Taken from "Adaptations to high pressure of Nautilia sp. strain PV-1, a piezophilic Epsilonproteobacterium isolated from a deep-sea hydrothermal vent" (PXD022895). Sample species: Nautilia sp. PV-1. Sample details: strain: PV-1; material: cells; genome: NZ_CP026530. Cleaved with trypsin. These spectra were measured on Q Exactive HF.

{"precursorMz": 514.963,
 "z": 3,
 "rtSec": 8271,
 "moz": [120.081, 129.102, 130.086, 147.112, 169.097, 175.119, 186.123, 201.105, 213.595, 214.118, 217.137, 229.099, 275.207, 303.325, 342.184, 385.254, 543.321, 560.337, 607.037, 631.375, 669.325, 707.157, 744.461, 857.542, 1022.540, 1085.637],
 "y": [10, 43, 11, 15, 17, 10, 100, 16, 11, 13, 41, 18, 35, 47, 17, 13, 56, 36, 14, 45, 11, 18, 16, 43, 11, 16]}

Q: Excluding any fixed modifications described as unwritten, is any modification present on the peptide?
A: Nope.

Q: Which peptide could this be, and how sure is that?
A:
* NVMLPMLIAGIDKK, 0.99

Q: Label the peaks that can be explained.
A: {"y1 +K": 147.112, "y2 +K": 275.207, "y5 +GID": 560.337, "y6 +A": 631.375, "y7 +I": 744.461, "y8 +L": 857.542, "y10 +PM": 1085.637, "y10(2+)": 543.321, "b2 +NV": 214.118, "y1-18": 129.102, "y1-17": 130.086, "b10-18": 1022.540, "a2": 186.123, "int PM-28": 201.105, "int PM": 229.099, "int MLP": 342.184}

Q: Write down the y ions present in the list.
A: y1, y2, y5, y6, y7, y8 and y10.

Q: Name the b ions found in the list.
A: b2.

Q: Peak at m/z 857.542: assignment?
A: It is y8 at m/z 857.542: the last 8 residues (LIAGIDKK), charge 1+.

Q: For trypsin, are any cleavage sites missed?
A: Missed sites: 1, after K13.